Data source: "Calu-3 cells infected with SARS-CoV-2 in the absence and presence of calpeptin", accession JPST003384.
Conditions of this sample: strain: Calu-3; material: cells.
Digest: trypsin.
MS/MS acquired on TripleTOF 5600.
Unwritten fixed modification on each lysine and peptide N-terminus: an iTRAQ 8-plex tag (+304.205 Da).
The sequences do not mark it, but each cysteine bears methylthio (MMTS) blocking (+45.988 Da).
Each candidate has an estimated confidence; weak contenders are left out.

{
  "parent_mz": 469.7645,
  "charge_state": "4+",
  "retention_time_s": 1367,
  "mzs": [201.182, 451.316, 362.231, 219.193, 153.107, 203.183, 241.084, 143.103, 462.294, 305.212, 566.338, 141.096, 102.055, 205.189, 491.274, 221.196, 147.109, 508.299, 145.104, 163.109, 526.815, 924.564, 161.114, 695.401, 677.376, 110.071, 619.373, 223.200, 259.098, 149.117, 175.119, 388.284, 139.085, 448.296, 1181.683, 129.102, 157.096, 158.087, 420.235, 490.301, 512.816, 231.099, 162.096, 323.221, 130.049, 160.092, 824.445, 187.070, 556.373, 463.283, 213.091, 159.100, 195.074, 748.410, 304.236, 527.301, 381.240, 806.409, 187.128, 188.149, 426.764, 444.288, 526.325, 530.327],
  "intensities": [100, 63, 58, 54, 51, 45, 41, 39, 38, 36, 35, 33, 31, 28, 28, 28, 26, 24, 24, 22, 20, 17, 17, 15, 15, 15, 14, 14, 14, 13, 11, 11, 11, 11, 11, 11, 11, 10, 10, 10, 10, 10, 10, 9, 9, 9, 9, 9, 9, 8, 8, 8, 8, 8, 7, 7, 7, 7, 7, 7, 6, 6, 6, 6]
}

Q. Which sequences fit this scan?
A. GEKEEEDK
How sure: 99%

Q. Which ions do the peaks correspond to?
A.
ion	m/z
immonium E	102.055
whole tag	305.212
b1	362.231
y1	451.316
b3^2	462.294
a2	463.283
b2	491.274
b4^2	526.815
y2	566.338
y3-H2O	677.376
y3	695.401
y4-H2O	806.409
y4	824.445
b5	1181.683

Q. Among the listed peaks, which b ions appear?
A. b1, b2, b3, b4 and b5.

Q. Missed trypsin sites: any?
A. The enzyme failed to cut after K3, giving a count of 1.